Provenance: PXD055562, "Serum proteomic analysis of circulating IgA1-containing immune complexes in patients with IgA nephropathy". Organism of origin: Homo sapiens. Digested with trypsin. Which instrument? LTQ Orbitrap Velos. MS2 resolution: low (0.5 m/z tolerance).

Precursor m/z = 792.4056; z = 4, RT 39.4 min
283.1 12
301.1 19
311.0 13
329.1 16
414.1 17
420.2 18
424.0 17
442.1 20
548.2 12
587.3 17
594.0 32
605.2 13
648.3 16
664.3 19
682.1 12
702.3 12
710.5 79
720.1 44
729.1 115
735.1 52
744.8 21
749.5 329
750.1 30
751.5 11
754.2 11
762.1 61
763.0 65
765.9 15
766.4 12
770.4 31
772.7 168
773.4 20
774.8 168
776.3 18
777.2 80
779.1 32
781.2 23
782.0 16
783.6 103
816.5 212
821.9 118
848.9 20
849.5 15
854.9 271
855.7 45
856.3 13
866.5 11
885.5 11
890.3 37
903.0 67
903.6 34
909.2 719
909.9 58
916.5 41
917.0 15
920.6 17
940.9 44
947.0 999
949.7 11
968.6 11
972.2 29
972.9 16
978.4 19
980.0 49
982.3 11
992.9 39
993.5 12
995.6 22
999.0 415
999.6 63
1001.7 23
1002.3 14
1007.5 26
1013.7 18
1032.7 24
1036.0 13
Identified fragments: 729.1 [y13++], 821.9 [y14++ +W], 972.2 [y16++ +YH], 816.5 [y20+++], 854.9 [y21+++ +D], 909.2 [y22+++ +Y], 947.0 [y23+++ +L], 999.0 [y25+++ +GV], 763.0 [b13++]
Likeliest peptide: ATGVLYDYVNKYHWEHTGLTLREVSSK
Certainty: 99%
Mods: none | Calculated monoisotopic mass: 3165.5883 Da | Error: +1.6 ppm | Matched intensity: 55% | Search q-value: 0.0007 | Protein: Apolipoprotein B-100 (APOB, P04114) | Measured neutral mass: 3165.593 Da